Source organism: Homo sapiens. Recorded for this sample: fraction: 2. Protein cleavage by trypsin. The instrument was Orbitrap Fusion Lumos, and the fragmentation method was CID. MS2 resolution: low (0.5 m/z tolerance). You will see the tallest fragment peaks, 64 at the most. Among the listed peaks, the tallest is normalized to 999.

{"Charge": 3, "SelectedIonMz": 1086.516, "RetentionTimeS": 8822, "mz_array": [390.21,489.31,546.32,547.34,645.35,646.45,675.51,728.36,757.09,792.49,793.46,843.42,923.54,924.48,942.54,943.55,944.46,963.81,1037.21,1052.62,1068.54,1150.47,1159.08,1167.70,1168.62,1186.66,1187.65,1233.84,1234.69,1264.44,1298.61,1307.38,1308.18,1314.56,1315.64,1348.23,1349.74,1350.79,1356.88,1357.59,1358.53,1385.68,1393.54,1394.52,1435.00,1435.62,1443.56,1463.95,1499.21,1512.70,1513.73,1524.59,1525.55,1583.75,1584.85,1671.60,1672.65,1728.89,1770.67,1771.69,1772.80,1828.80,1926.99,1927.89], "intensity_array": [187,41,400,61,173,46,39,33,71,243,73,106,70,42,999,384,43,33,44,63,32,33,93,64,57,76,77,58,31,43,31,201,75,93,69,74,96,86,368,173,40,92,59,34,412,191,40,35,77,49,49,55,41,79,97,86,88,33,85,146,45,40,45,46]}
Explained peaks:
390.21  y4
489.31  y5
546.32  y6
547.34  y6 isotope
645.35  y7
646.45  y7 isotope
728.36  b6
792.49  y8
793.46  y8 isotope
843.42  b7
923.54  y9
942.54  b8
943.55  b8 isotope
1052.62  y10
1167.70  y11
1186.66  b10
1307.38  b22(2+)
1314.56  y12
1315.64  y12 isotope
1349.74  b11
1350.79  b11 isotope
1356.88  b23(2+)
1435.00  b25(2+)
1443.56  y13
1583.75  b13
1584.85  b13 isotope
Peptide: (tmt)-AVAGEADVPFYYASGSEFDEMFVGVGASR [99%]
Mods: a TMT 6/10/11-plex tag on the N-terminus | Chemical formula: C144[13C]4H214N33[15N]O47S | Intensity explained: 66% | Bonds covered: 16 of 28 | Protein match: ATP-dependent zinc metalloprotease YME1L1 (YME1L1, Q96TA2) | Residues: 391-419 | Residues whose order the peaks leave open: A1-A6, P9-F10, Y12-A13, S14-S16, G26-R29